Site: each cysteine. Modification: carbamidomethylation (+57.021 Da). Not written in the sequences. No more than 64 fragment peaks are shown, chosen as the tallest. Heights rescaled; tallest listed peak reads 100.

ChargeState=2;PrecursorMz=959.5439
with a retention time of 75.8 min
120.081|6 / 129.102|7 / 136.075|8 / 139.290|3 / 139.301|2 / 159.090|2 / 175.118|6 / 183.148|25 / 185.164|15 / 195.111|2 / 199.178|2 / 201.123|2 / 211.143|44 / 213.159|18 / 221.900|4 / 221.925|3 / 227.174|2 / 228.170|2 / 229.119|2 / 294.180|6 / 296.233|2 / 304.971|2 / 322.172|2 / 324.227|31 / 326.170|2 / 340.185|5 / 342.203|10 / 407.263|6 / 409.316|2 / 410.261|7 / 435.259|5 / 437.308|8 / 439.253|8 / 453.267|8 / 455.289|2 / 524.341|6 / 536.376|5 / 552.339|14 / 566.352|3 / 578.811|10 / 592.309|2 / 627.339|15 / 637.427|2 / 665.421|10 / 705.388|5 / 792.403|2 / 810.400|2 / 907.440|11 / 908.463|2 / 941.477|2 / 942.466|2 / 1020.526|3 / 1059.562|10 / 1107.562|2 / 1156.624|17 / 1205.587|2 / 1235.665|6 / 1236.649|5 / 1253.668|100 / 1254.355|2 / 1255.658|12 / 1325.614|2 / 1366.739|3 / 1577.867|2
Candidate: IVEPLLPPPATQISDLSK - 90%
Modifications: none
Chemical formula: C88H148N20O27
Error: -4.7 ppm
Protein match: Protein Jumonji (Jarid2, Q62315)
Protein positions: 132-149
Neutral mass: 1917.073 Da
Order taken from the database: I1-V2, P9-K18
Explained peaks: 1059.562: y(10); 1156.624: y(11); 578.811: y(11)²⁺; 1253.668: y(12); 627.339: y(12)²⁺; 1366.739: y(13); 213.159: b(2); 342.203: b(3); 439.253: b(4); 552.339: b(5); 665.421: b(6); 129.102: y(1)-H2O; 1235.665: y(12)-H2O; 1236.649: y(12)-NH3; 185.164: a(2); 524.341: a(5); 637.427: a(6); 183.148: int PL-CO; 195.111: int PP; 199.178: int LL-CO; 201.123: int IS; 211.143: int PL; 227.174: int LL; 229.119: int VE; 322.172: int EPL-H2O; 324.227: int PLL; 326.170: int VEP; 340.185: int EPL; 453.267: int EPLL; 592.309: int PPPATQ

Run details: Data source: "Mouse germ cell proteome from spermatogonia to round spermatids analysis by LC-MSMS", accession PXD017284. Source species: Mus musculus. enzyme=trypsin. MS2 spectra: HCD, acquired on Q Exactive HF.